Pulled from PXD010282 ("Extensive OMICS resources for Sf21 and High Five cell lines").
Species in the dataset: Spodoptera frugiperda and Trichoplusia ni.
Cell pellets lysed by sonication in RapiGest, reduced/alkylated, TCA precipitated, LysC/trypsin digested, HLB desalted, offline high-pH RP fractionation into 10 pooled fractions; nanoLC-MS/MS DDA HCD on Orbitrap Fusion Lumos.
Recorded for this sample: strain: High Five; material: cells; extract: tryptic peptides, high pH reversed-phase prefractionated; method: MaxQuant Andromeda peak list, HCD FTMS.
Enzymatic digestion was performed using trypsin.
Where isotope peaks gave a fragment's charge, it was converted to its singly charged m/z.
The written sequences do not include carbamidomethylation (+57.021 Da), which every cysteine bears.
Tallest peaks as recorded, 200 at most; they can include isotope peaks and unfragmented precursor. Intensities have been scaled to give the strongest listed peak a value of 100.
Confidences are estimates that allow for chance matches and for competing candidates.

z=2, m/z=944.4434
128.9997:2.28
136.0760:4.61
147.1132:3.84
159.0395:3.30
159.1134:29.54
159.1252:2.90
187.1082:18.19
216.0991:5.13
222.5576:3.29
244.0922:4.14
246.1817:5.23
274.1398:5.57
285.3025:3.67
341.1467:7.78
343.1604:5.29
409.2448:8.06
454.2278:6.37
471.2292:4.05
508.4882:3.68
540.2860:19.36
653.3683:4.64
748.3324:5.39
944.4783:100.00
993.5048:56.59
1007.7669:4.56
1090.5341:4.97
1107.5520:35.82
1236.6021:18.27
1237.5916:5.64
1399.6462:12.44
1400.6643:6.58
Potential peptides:
* SVSSQYENPENIMYVK (99%)
Modified residues: none | Chemical formula: C82H126N20O29S | Calculated monoisotopic mass: 1886.8720 Da | Protein's organism: Trichoplusia ni | Order taken from the database: S1-V2, S4-Q5, P9-N11
Interpreted peaks: 136.08 immonium Y, 147.11 y(1), 159.11 a(2), 187.11 b(2), 216.10 internal SQ, 244.09 internal EN, 246.18 y(2), 274.14 b(3), 341.15 internal ENP, 343.16 b(4)-18, 409.24 y(3), 454.23 internal PENI, 540.29 y(4), 653.37 y(5), 748.33 internal PENIMY, 993.50 y(8), 1090.53 y(9)-17, 1107.55 y(9), 1236.60 y(10), 1399.65 y(11)